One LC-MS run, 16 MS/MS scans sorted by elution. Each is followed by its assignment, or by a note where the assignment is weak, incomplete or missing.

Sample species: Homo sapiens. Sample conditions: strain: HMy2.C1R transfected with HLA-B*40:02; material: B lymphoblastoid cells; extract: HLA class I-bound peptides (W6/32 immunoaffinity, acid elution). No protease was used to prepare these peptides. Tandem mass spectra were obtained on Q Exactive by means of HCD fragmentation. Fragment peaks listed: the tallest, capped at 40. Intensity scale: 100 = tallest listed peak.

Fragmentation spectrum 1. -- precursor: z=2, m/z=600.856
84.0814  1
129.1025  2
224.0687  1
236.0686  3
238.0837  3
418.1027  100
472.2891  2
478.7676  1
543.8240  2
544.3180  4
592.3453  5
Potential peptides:
- KEREKERIL, very likely, 90%
Calculated monoisotopic mass: 1199.6986 Da
Neutral mass: 1199.697 Da
Residues whose order the peaks leave open: K1-E2, R3-R7
Explained peaks:
84.0814  1 <imm. K-NH3>
129.1025  2 <unknown>
224.0687  1 <unknown>
236.0686  3 <unknown>
238.0837  3 <unknown>
418.1027  100 <unknown>
472.2891  2 <y7^2+>
478.7676  1 <b7^2+>
543.8240  2 <unknown>
544.3180  4 <unknown>
592.3453  5 <parent-NH3^2+>

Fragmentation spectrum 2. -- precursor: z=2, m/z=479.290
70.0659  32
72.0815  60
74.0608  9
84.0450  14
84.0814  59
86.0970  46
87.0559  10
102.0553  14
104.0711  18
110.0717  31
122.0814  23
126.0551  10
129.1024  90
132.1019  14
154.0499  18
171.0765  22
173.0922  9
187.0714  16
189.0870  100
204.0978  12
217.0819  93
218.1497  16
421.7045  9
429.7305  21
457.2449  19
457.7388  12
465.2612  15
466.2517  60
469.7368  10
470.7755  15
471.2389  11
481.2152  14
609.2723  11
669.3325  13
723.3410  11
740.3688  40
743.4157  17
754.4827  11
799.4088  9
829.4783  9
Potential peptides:
- KEVKVVANA, likely, 70%
- KKGRQRNA, long shot, 5%
Different peptides fit this precursor.
Neutral mass: 956.565 Da
Explained peaks (top candidate):
70.0659  32 <unknown>
72.0815  60 <imm. V>
74.0608  9 <unknown>
84.0450  14 <imm. E-H2O>
84.0814  59 <imm. K-NH3>
86.0970  46 <unknown>
87.0559  10 <imm. N>
102.0553  14 <imm. E>
104.0711  18 <unknown>
110.0717  31 <unknown>
122.0814  23 <unknown>
126.0551  10 <unknown>
129.1024  90 <unknown>
132.1019  14 <unknown>
154.0499  18 <unknown>
171.0765  22 <unknown>
173.0922  9 <unknown>
187.0714  16 <y2-NH3>
189.0870  100 <unknown>
204.0978  12 <y2>
217.0819  93 <unknown>
218.1497  16 <unknown>
421.7045  9 <unknown>
429.7305  21 <unknown>
457.2449  19 <unknown>
457.7388  12 <unknown>
465.2612  15 <unknown>
466.2517  60 <unknown>
469.7368  10 <unknown>
470.7755  15 <parent-NH3^2+>
471.2389  11 <unknown>
481.2152  14 <unknown>
609.2723  11 <unknown>
669.3325  13 <unknown>
723.3410  11 <unknown>
740.3688  40 <unknown>
743.4157  17 <unknown>
754.4827  11 <b7>
799.4088  9 <unknown>
829.4783  9 <y8>

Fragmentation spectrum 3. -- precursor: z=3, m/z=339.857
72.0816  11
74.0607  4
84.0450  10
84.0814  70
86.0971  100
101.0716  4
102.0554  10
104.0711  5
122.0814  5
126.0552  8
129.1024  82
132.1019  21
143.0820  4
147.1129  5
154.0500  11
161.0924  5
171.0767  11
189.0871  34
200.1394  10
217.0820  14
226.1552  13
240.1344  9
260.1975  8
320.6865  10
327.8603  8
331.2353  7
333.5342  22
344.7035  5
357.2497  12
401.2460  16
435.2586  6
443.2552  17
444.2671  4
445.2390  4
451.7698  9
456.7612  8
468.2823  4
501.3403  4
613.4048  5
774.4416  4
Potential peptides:
- SESTKQPKL, near certain, 99%
Calculated monoisotopic mass: 1016.5502 Da
Neutral mass: 1016.549 Da
Residues whose order the peaks leave open: S1-E2, S3-T4, K5-Q6
Explained peaks:
72.0816  11 <unknown>
74.0607  4 <imm. T>
84.0450  10 <imm. E-H2O>
84.0814  70 <imm. K-NH3>
86.0971  100 <imm. L/I>
101.0716  4 <imm. Q>
102.0554  10 <imm. E>
104.0711  5 <unknown>
122.0814  5 <unknown>
126.0552  8 <unknown>
129.1024  82 <unknown>
132.1019  21 <y1>
143.0820  4 <unknown>
147.1129  5 <unknown>
154.0500  11 <unknown>
161.0924  5 <unknown>
171.0767  11 <unknown>
189.0871  34 <a2>
200.1394  10 <unknown>
217.0820  14 <b2>
226.1552  13 <unknown>
240.1344  9 <unknown>
260.1975  8 <y2>
320.6865  10 <unknown>
327.8603  8 <unknown>
331.2353  7 <unknown>
333.5342  22 <unknown>
344.7035  5 <unknown>
357.2497  12 <y3>
401.2460  16 <y7^2+>
435.2586  6 <unknown>
443.2552  17 <unknown>
444.2671  4 <unknown>
445.2390  4 <internal STKQ>
451.7698  9 <unknown>
456.7612  8 <y8-H2O^2+>
468.2823  4 <y4-NH3>
501.3403  4 <unknown>
613.4048  5 <y5>
774.4416  4 <unknown>

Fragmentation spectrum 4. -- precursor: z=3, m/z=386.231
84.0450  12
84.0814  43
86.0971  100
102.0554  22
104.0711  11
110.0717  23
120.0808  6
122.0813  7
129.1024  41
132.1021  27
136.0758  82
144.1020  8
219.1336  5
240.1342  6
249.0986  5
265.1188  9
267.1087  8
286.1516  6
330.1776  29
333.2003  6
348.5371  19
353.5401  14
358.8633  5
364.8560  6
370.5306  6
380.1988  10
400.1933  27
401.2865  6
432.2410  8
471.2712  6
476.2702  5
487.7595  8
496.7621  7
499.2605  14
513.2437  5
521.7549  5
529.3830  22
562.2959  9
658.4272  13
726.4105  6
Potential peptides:
- RENVEKRIL, near certain, 99%
Calculated monoisotopic mass: 1155.6724 Da
Neutral mass: 1155.671 Da
Residues whose order the peaks leave open: R1-E2, R7-I8
Explained peaks:
84.0450  12 <imm. E-H2O>
84.0814  43 <imm. K-NH3>
86.0971  100 <imm. L/I>
102.0554  22 <imm. E>
104.0711  11 <unknown>
110.0717  23 <unknown>
120.0808  6 <unknown>
122.0813  7 <unknown>
129.1024  41 <unknown>
132.1021  27 <y1>
136.0758  82 <unknown>
144.1020  8 <unknown>
219.1336  5 <unknown>
240.1342  6 <unknown>
249.0986  5 <unknown>
265.1188  9 <unknown>
267.1087  8 <unknown>
286.1516  6 <b2>
330.1776  29 <unknown>
333.2003  6 <unknown>
348.5371  19 <unknown>
353.5401  14 <unknown>
358.8633  5 <unknown>
364.8560  6 <unknown>
370.5306  6 <unknown>
380.1988  10 <unknown>
400.1933  27 <b3>
401.2865  6 <y3>
432.2410  8 <unknown>
471.2712  6 <a4>
476.2702  5 <unknown>
487.7595  8 <unknown>
496.7621  7 <unknown>
499.2605  14 <b4>
513.2437  5 <unknown>
521.7549  5 <unknown>
529.3830  22 <y4>
562.2959  9 <unknown>
658.4272  13 <y5>
726.4105  6 <unknown>

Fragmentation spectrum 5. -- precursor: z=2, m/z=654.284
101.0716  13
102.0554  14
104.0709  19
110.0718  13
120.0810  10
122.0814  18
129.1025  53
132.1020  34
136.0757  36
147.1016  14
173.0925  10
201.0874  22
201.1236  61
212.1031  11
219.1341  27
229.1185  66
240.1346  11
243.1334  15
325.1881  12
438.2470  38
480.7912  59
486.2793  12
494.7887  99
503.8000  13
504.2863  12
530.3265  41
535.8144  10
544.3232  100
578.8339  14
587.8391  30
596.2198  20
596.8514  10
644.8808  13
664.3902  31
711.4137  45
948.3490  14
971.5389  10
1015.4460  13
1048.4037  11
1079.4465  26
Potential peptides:
- VEYDADHM[+15.9949]AQL, very likely, 90%
Calculated monoisotopic mass: 1306.5500 Da
Neutral mass: 1306.553 Da
Residues whose order the peaks leave open: V1-E2, Y3-A9
Explained peaks:
101.0716  13 <imm. Q>
102.0554  14 <imm. E>
104.0709  19 <unknown>
110.0718  13 <imm. H>
120.0810  10 <unknown>
122.0814  18 <unknown>
129.1025  53 <unknown>
132.1020  34 <y1>
136.0757  36 <imm. Y>
147.1016  14 <unknown>
173.0925  10 <unknown>
201.0874  22 <unknown>
201.1236  61 <a2>
212.1031  11 <unknown>
219.1341  27 <unknown>
229.1185  66 <b2>
240.1346  11 <unknown>
243.1334  15 <y2-NH3>
325.1881  12 <unknown>
438.2470  38 <unknown>
480.7912  59 <unknown>
486.2793  12 <unknown>
494.7887  99 <unknown>
503.8000  13 <unknown>
504.2863  12 <unknown>
530.3265  41 <unknown>
535.8144  10 <unknown>
544.3232  100 <unknown>
578.8339  14 <unknown>
587.8391  30 <unknown>
596.2198  20 <unknown>
596.8514  10 <unknown>
644.8808  13 <unknown>
664.3902  31 <unknown>
711.4137  45 <unknown>
948.3490  14 <unknown>
971.5389  10 <unknown>
1015.4460  13 <y9-CH4SO>
1048.4037  11 <b9>
1079.4465  26 <y9>

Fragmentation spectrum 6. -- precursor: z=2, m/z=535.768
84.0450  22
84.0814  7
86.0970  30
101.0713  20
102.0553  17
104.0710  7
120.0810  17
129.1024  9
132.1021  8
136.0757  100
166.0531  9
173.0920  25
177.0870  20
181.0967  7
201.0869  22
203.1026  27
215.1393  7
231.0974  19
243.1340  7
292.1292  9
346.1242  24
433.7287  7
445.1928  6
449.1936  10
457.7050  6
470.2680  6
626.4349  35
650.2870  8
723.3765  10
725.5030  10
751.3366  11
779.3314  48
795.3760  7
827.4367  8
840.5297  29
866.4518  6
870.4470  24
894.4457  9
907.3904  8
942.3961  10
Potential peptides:
- AEFYRQVSA, very likely, 90%
- AEFYRQVAS, long shot, 10%
Different peptides fit this precursor.
Calculated monoisotopic mass: 1069.5193 Da
Neutral mass: 1069.521 Da
Residues whose order the peaks leave open: A1-E2, Y4-Q6, S8-A9
Explained peaks (top candidate):
84.0450  22 <imm. E-H2O>
84.0814  7 <unknown>
86.0970  30 <unknown>
101.0713  20 <imm. Q>
102.0553  17 <imm. E>
104.0710  7 <unknown>
120.0810  17 <imm. F>
129.1024  9 <unknown>
132.1021  8 <unknown>
136.0757  100 <imm. Y>
166.0531  9 <unknown>
173.0920  25 <a2>
177.0870  20 <y2>
181.0967  7 <unknown>
201.0869  22 <b2>
203.1026  27 <unknown>
215.1393  7 <unknown>
231.0974  19 <unknown>
243.1340  7 <unknown>
292.1292  9 <unknown>
346.1242  24 <unknown>
433.7287  7 <unknown>
445.1928  6 <unknown>
449.1936  10 <unknown>
457.7050  6 <unknown>
470.2680  6 <unknown>
626.4349  35 <unknown>
650.2870  8 <b5-NH3>
723.3765  10 <y6>
725.5030  10 <unknown>
751.3366  11 <unknown>
779.3314  48 <unknown>
795.3760  7 <b6>
827.4367  8 <unknown>
840.5297  29 <unknown>
866.4518  6 <a7>
870.4470  24 <y7>
894.4457  9 <b7>
907.3904  8 <unknown>
942.3961  10 <unknown>
Likely interfering peptide: TEDVPRKLL (2+), giving y1 132.1021, b2 231.0974, b3 346.1242, b4 445.1928, y5 626.4349, y6 725.5030, y7 840.5297

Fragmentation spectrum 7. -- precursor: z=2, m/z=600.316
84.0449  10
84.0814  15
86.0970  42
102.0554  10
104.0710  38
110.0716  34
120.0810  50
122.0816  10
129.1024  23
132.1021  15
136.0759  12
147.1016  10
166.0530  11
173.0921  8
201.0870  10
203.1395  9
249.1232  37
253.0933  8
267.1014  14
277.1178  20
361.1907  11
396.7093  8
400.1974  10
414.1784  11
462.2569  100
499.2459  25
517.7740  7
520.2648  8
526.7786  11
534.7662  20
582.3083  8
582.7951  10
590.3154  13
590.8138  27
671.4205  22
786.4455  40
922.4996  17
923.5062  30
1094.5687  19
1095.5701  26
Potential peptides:
- FEHDARIQAL, very likely, 90%
Calculated monoisotopic mass: 1198.6095 Da
Neutral mass: 1198.617 Da
Residues whose order the peaks leave open: A5-Q8
Explained peaks:
84.0449  10 <imm. E-H2O>
84.0814  15 <unknown>
86.0970  42 <imm. L/I>
102.0554  10 <imm. E>
104.0710  38 <unknown>
110.0716  34 <imm. H>
120.0810  50 <imm. F>
122.0816  10 <unknown>
129.1024  23 <unknown>
132.1021  15 <y1>
136.0759  12 <unknown>
147.1016  10 <unknown>
166.0530  11 <unknown>
173.0921  8 <unknown>
201.0870  10 <unknown>
203.1395  9 <y2>
249.1232  37 <a2>
253.0933  8 <internal HD>
267.1014  14 <unknown>
277.1178  20 <b2>
361.1907  11 <unknown>
396.7093  8 <unknown>
400.1974  10 <unknown>
414.1784  11 <b3>
462.2569  100 <y8^2+>
499.2459  25 <b8^2+>
517.7740  7 <y9-H2O^2+>
520.2648  8 <unknown>
526.7786  11 <y9^2+>
534.7662  20 <b9^2+>
582.3083  8 <unknown>
582.7951  10 <unknown>
590.3154  13 <unknown>
590.8138  27 <unknown>
671.4205  22 <y6>
786.4455  40 <y7>
922.4996  17 <unknown>
923.5062  30 <y8>
1094.5687  19 <unknown>
1095.5701  26 <unknown>

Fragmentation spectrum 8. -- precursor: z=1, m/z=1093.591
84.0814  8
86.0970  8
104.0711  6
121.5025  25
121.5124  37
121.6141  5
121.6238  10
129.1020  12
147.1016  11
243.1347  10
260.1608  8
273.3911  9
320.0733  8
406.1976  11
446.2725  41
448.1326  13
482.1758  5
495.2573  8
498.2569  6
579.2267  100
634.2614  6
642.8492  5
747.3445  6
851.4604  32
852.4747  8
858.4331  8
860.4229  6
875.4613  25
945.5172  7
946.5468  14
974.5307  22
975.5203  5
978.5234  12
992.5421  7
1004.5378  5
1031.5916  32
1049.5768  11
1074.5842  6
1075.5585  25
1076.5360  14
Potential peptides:
- IEYIEARVT, near certain, 99%
Calculated monoisotopic mass: 1092.5815 Da
Neutral mass: 1092.584 Da
Residues whose order the peaks leave open: I1-E2, I4-E5, A6-R7
Explained peaks:
84.0814  8 <unknown>
86.0970  8 <imm. L/I>
104.0711  6 <unknown>
121.5025  25 <unknown>
121.5124  37 <unknown>
121.6141  5 <unknown>
121.6238  10 <unknown>
129.1020  12 <unknown>
147.1016  11 <unknown>
243.1347  10 <b2>
260.1608  8 <unknown>
273.3911  9 <unknown>
320.0733  8 <unknown>
406.1976  11 <b3>
446.2725  41 <y4>
448.1326  13 <unknown>
482.1758  5 <unknown>
495.2573  8 <unknown>
498.2569  6 <unknown>
579.2267  100 <unknown>
634.2614  6 <unknown>
642.8492  5 <unknown>
747.3445  6 <unknown>
851.4604  32 <y7>
852.4747  8 <unknown>
858.4331  8 <b7-NH3>
860.4229  6 <unknown>
875.4613  25 <b7>
945.5172  7 <unknown>
946.5468  14 <unknown>
974.5307  22 <b8>
975.5203  5 <unknown>
978.5234  12 <unknown>
992.5421  7 <unknown>
1004.5378  5 <unknown>
1031.5916  32 <unknown>
1049.5768  11 <unknown>
1074.5842  6 <unknown>
1075.5585  25 <unknown>
1076.5360  14 <unknown>

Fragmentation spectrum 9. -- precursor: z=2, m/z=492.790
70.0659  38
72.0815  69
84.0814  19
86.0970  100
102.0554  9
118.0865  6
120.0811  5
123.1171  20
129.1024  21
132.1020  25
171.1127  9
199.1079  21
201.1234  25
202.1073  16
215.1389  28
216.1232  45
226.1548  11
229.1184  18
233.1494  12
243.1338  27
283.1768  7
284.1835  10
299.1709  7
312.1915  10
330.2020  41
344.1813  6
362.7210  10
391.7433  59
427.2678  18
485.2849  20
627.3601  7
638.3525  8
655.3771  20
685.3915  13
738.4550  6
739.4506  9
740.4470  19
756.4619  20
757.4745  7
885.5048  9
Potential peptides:
- VEKQGLPTL, near certain, 99%
Calculated monoisotopic mass: 983.5651 Da
Neutral mass: 983.565 Da
Residues whose order the peaks leave open: K3-L6
Explained peaks:
70.0659  38 <imm. P>
72.0815  69 <imm. V>
84.0814  19 <imm. K-NH3>
86.0970  100 <imm. L/I>
102.0554  9 <imm. E>
118.0865  6 <unknown>
120.0811  5 <unknown>
123.1171  20 <unknown>
129.1024  21 <unknown>
132.1020  25 <y1>
171.1127  9 <internal GL>
199.1079  21 <internal PT>
201.1234  25 <a2>
202.1073  16 <unknown>
215.1389  28 <y2-H2O>
216.1232  45 <unknown>
226.1548  11 <unknown>
229.1184  18 <b2>
233.1494  12 <y2>
243.1338  27 <unknown>
283.1768  7 <unknown>
284.1835  10 <unknown>
299.1709  7 <internal QGL>
312.1915  10 <y3-H2O>
330.2020  41 <y3>
344.1813  6 <unknown>
362.7210  10 <unknown>
391.7433  59 <unknown>
427.2678  18 <internal KQGL>
485.2849  20 <unknown>
627.3601  7 <unknown>
638.3525  8 <b6-NH3>
655.3771  20 <b6>
685.3915  13 <unknown>
738.4550  6 <y7-H2O>
739.4506  9 <unknown>
740.4470  19 <unknown>
756.4619  20 <y7>
757.4745  7 <unknown>
885.5048  9 <y8>

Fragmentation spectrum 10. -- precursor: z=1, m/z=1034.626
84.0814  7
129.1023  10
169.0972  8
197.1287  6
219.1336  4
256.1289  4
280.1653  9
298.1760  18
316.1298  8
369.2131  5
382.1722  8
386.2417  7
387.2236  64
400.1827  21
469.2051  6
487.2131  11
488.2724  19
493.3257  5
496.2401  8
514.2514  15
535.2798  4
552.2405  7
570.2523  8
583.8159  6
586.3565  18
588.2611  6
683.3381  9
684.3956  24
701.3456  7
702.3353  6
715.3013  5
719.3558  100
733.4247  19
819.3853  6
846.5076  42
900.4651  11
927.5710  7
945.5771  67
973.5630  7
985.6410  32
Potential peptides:
- KEKSIFLVA, near certain, 99%
Calculated monoisotopic mass: 1033.6172 Da
Neutral mass: 1033.619 Da
Residues whose order the peaks leave open: K1-K3, S4-I5
Explained peaks:
84.0814  7 <imm. K-NH3>
129.1023  10 <unknown>
169.0972  8 <unknown>
197.1287  6 <unknown>
219.1336  4 <unknown>
256.1289  4 <unknown>
280.1653  9 <unknown>
298.1760  18 <unknown>
316.1298  8 <unknown>
369.2131  5 <unknown>
382.1722  8 <unknown>
386.2417  7 <b3>
387.2236  64 <unknown>
400.1827  21 <unknown>
469.2051  6 <unknown>
487.2131  11 <unknown>
488.2724  19 <unknown>
493.3257  5 <unknown>
496.2401  8 <unknown>
514.2514  15 <unknown>
535.2798  4 <unknown>
552.2405  7 <unknown>
570.2523  8 <unknown>
583.8159  6 <unknown>
586.3565  18 <b5>
588.2611  6 <unknown>
683.3381  9 <unknown>
684.3956  24 <unknown>
701.3456  7 <unknown>
702.3353  6 <unknown>
715.3013  5 <unknown>
719.3558  100 <unknown>
733.4247  19 <b6>
819.3853  6 <unknown>
846.5076  42 <b7>
900.4651  11 <unknown>
927.5710  7 <b8-H2O>
945.5771  67 <b8>
973.5630  7 <unknown>
985.6410  32 <unknown>

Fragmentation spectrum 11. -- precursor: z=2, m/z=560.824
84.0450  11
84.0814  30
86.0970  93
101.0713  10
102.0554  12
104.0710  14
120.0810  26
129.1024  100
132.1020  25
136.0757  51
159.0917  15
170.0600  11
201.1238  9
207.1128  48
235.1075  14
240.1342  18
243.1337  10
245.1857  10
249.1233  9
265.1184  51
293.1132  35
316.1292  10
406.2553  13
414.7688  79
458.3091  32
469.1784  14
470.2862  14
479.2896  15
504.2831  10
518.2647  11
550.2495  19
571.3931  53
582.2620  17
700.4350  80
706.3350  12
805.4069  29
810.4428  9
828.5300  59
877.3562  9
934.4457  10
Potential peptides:
- YEKELGRLL, near certain, 99%
Calculated monoisotopic mass: 1119.6288 Da
Neutral mass: 1119.633 Da
Residues whose order the peaks leave open: G6-R7
Explained peaks:
84.0450  11 <imm. E-H2O>
84.0814  30 <imm. K-NH3>
86.0970  93 <imm. L/I>
101.0713  10 <unknown>
102.0554  12 <imm. E>
104.0710  14 <unknown>
120.0810  26 <unknown>
129.1024  100 <unknown>
132.1020  25 <y1>
136.0757  51 <imm. Y>
159.0917  15 <unknown>
170.0600  11 <unknown>
201.1238  9 <unknown>
207.1128  48 <unknown>
235.1075  14 <unknown>
240.1342  18 <unknown>
243.1337  10 <internal EL>
245.1857  10 <y2>
249.1233  9 <unknown>
265.1184  51 <a2>
293.1132  35 <b2>
316.1292  10 <unknown>
406.2553  13 <y7-NH3^2+>
414.7688  79 <y7^2+>
458.3091  32 <y4>
469.1784  14 <unknown>
470.2862  14 <y8-H2O^2+>
479.2896  15 <y8^2+>
504.2831  10 <unknown>
518.2647  11 <unknown>
550.2495  19 <b4>
571.3931  53 <y5>
582.2620  17 <unknown>
700.4350  80 <y6>
706.3350  12 <unknown>
805.4069  29 <unknown>
810.4428  9 <unknown>
828.5300  59 <y7>
877.3562  9 <unknown>
934.4457  10 <unknown>

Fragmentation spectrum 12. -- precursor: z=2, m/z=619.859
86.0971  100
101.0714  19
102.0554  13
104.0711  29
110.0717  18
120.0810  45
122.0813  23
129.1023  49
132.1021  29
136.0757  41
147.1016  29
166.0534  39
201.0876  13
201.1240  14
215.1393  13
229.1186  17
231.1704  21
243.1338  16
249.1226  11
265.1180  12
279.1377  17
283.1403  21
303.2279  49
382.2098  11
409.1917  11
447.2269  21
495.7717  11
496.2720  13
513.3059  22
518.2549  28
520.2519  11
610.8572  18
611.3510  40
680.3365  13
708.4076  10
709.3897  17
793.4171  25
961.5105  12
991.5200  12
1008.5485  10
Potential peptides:
- QEVKLQPGQVL, very likely, 90%
Calculated monoisotopic mass: 1237.7030 Da
Neutral mass: 1237.703 Da
Residues whose order the peaks leave open: Q1-Q6, P7-Q9
Explained peaks:
86.0971  100 <imm. L/I>
101.0714  19 <a1>
102.0554  13 <imm. E>
104.0711  29 <unknown>
110.0717  18 <unknown>
120.0810  45 <unknown>
122.0813  23 <unknown>
129.1023  49 <unknown>
132.1021  29 <y1>
136.0757  41 <unknown>
147.1016  29 <unknown>
166.0534  39 <unknown>
201.0876  13 <unknown>
201.1240  14 <unknown>
215.1393  13 <unknown>
229.1186  17 <unknown>
231.1704  21 <y2>
243.1338  16 <unknown>
249.1226  11 <unknown>
265.1180  12 <unknown>
279.1377  17 <unknown>
283.1403  21 <internal QPG>
303.2279  49 <unknown>
382.2098  11 <internal PGQV>
409.1917  11 <unknown>
447.2269  21 <unknown>
495.7717  11 <b9-H2O^2+>
496.2720  13 <y5-NH3>
513.3059  22 <y5>
518.2549  28 <unknown>
520.2519  11 <unknown>
610.8572  18 <parent-H2O^2+>
611.3510  40 <parent-NH3^2+>
680.3365  13 <unknown>
708.4076  10 <b6-H2O>
709.3897  17 <b6-NH3>
793.4171  25 <unknown>
961.5105  12 <unknown>
991.5200  12 <b9-NH3>
1008.5485  10 <b9>

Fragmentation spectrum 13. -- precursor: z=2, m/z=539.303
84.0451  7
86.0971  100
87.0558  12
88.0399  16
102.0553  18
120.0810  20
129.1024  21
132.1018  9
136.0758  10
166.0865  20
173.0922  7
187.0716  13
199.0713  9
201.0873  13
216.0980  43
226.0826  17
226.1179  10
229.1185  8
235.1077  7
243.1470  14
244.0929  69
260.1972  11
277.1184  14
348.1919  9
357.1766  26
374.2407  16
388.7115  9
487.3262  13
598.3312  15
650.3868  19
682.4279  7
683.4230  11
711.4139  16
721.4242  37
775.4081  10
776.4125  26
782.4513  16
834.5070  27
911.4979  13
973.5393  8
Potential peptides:
- NEIAYLNKL, near certain, 99%
Calculated monoisotopic mass: 1076.5866 Da
Neutral mass: 1076.591 Da
Residues whose order the peaks leave open: N1-E2
Explained peaks:
84.0451  7 <imm. E-H2O>
86.0971  100 <imm. L/I>
87.0558  12 <a1>
88.0399  16 <unknown>
102.0553  18 <imm. E>
120.0810  20 <unknown>
129.1024  21 <unknown>
132.1018  9 <y1>
136.0758  10 <imm. Y>
166.0865  20 <unknown>
173.0922  7 <unknown>
187.0716  13 <unknown>
199.0713  9 <unknown>
201.0873  13 <unknown>
216.0980  43 <a2>
226.0826  17 <b2-H2O>
226.1179  10 <unknown>
229.1185  8 <unknown>
235.1077  7 <internal AY>
243.1470  14 <internal NK>
244.0929  69 <b2>
260.1972  11 <y2>
277.1184  14 <unknown>
348.1919  9 <internal IAY>
357.1766  26 <b3>
374.2407  16 <y3>
388.7115  9 <unknown>
487.3262  13 <y4>
598.3312  15 <unknown>
650.3868  19 <y5>
682.4279  7 <unknown>
683.4230  11 <unknown>
711.4139  16 <unknown>
721.4242  37 <y6>
775.4081  10 <unknown>
776.4125  26 <unknown>
782.4513  16 <unknown>
834.5070  27 <y7>
911.4979  13 <unknown>
973.5393  8 <unknown>

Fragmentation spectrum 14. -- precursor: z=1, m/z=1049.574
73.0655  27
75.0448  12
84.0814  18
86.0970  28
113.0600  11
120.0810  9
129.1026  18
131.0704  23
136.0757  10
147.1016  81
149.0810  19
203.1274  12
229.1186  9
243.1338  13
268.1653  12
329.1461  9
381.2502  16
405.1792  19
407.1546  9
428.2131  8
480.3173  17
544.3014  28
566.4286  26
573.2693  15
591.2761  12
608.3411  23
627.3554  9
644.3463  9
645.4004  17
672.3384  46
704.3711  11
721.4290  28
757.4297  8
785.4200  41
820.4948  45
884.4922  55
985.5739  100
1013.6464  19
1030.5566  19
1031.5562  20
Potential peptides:
- KEM[+15.9949]PAVLVF, near certain, 99%
Calculated monoisotopic mass: 1048.5627 Da
Neutral mass: 1048.567 Da
Residues whose order the peaks leave open: K1-M3, P4-A5
Explained peaks:
73.0655  27 <unknown>
75.0448  12 <unknown>
84.0814  18 <imm. K-NH3>
86.0970  28 <imm. L/I>
113.0600  11 <unknown>
120.0810  9 <imm. F>
129.1026  18 <unknown>
131.0704  23 <unknown>
136.0757  10 <unknown>
147.1016  81 <unknown>
149.0810  19 <unknown>
203.1274  12 <unknown>
229.1186  9 <unknown>
243.1338  13 <unknown>
268.1653  12 <internal PAV>
329.1461  9 <unknown>
381.2502  16 <internal PAVL>
405.1792  19 <b3>
407.1546  9 <unknown>
428.2131  8 <unknown>
480.3173  17 <internal PAVLV>
544.3014  28 <unknown>
566.4286  26 <unknown>
573.2693  15 <b5>
591.2761  12 <unknown>
608.3411  23 <b6-CH4SO>
627.3554  9 <unknown>
644.3463  9 <a6>
645.4004  17 <y6>
672.3384  46 <b6>
704.3711  11 <unknown>
721.4290  28 <b7-CH4SO>
757.4297  8 <a7>
785.4200  41 <b7>
820.4948  45 <b8-CH4SO>
884.4922  55 <b8>
985.5739  100 <parent-CH4SO>
1013.6464  19 <unknown>
1030.5566  19 <unknown>
1031.5562  20 <parent-H2O>

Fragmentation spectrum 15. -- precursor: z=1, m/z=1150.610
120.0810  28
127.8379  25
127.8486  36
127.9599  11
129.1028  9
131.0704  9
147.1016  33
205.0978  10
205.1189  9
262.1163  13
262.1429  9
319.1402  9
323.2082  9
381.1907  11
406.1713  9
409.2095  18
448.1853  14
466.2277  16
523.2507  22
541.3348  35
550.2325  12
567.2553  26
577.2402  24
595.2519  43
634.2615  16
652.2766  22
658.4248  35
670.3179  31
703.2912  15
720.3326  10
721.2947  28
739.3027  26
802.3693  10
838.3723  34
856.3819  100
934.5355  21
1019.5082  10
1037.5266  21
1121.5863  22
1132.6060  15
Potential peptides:
- SEFEARVISL, very likely, 90%
Calculated monoisotopic mass: 1149.6030 Da
Neutral mass: 1149.603 Da
Residues whose order the peaks leave open: S1-E2, F3-E4, A5-R6, V7-S9
Explained peaks:
120.0810  28 <imm. F>
127.8379  25 <unknown>
127.8486  36 <unknown>
127.9599  11 <unknown>
129.1028  9 <unknown>
131.0704  9 <unknown>
147.1016  33 <unknown>
205.0978  10 <unknown>
205.1189  9 <unknown>
262.1163  13 <unknown>
262.1429  9 <unknown>
319.1402  9 <unknown>
323.2082  9 <unknown>
381.1907  11 <unknown>
406.1713  9 <unknown>
409.2095  18 <unknown>
448.1853  14 <unknown>
466.2277  16 <unknown>
523.2507  22 <unknown>
541.3348  35 <unknown>
550.2325  12 <unknown>
567.2553  26 <unknown>
577.2402  24 <unknown>
595.2519  43 <unknown>
634.2615  16 <unknown>
652.2766  22 <unknown>
658.4248  35 <y6>
670.3179  31 <unknown>
703.2912  15 <b6-NH3>
720.3326  10 <b6>
721.2947  28 <unknown>
739.3027  26 <unknown>
802.3693  10 <b7-NH3>
838.3723  34 <unknown>
856.3819  100 <unknown>
934.5355  21 <y8>
1019.5082  10 <b9>
1037.5266  21 <unknown>
1121.5863  22 <unknown>
1132.6060  15 <parent-H2O>

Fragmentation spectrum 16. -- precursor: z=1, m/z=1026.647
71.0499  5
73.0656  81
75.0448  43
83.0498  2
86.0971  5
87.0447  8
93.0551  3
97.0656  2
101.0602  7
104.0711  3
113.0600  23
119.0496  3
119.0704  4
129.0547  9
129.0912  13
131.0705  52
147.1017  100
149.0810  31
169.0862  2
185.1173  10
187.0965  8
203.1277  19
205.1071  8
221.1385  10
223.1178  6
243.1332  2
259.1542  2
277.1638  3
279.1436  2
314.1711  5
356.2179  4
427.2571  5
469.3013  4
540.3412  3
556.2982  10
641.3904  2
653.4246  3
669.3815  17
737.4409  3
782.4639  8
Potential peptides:
- AEIIELLIL, very likely, 85%
Calculated monoisotopic mass: 1025.6372 Da
Neutral mass: 1025.640 Da
Residues whose order the peaks leave open: A1-I3
Explained peaks:
71.0499  5 <unknown>
73.0656  81 <unknown>
75.0448  43 <unknown>
83.0498  2 <unknown>
86.0971  5 <imm. L/I>
87.0447  8 <unknown>
93.0551  3 <unknown>
97.0656  2 <unknown>
101.0602  7 <unknown>
104.0711  3 <unknown>
113.0600  23 <unknown>
119.0496  3 <unknown>
119.0704  4 <unknown>
129.0547  9 <unknown>
129.0912  13 <unknown>
131.0705  52 <unknown>
147.1017  100 <unknown>
149.0810  31 <unknown>
169.0862  2 <unknown>
185.1173  10 <unknown>
187.0965  8 <unknown>
203.1277  19 <unknown>
205.1071  8 <unknown>
221.1385  10 <unknown>
223.1178  6 <unknown>
243.1332  2 <unknown>
259.1542  2 <unknown>
277.1638  3 <unknown>
279.1436  2 <unknown>
314.1711  5 <b3>
356.2179  4 <unknown>
427.2571  5 <b4>
469.3013  4 <unknown>
540.3412  3 <unknown>
556.2982  10 <b5>
641.3904  2 <a6>
653.4246  3 <unknown>
669.3815  17 <b6>
737.4409  3 <unknown>
782.4639  8 <b7>